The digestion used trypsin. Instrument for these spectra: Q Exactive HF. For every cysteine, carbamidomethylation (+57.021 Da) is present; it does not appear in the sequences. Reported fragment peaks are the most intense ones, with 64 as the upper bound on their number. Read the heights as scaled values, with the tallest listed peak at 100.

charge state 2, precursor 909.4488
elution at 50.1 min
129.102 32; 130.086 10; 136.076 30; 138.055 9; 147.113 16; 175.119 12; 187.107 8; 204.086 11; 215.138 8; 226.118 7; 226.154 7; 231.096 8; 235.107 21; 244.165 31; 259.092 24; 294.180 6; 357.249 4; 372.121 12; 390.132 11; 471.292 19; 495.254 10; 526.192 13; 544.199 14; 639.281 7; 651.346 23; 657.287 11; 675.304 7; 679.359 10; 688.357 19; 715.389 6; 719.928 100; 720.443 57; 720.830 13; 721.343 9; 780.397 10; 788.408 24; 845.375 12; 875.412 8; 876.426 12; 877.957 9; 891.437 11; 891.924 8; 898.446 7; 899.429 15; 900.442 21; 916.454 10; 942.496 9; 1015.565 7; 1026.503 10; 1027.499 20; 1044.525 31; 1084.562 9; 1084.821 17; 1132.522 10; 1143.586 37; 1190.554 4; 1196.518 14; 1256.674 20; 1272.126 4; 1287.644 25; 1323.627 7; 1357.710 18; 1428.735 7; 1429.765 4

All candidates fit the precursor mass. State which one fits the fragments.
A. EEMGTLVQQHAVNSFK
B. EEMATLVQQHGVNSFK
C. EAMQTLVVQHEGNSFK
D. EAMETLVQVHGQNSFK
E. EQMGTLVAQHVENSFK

Answer B: EEMATLVQQHGVNSFK.

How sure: almost certain
Matched peaks:
y1-H2O 129.102
y1-NH3 130.086
y1 147.113
internal-TL 215.138
a2 231.096
internal-SF 235.107
b2 259.092
y2 294.180
b3-H2O 372.121
b3 390.132
y4 495.254
b5-H2O 544.199
y6 651.346
b6-H2O 657.287
b6 675.304
y12^2 679.359
y14^2 780.397
y7 788.408
y8-H2O 898.446
y8-NH3 899.429
prec-H2O^2 900.442
y8 916.454
y9-H2O 1026.503
y9-NH3 1027.499
y9 1044.525
y10 1143.586
y11 1256.674
b12 1323.627
y12 1357.710
y13 1428.735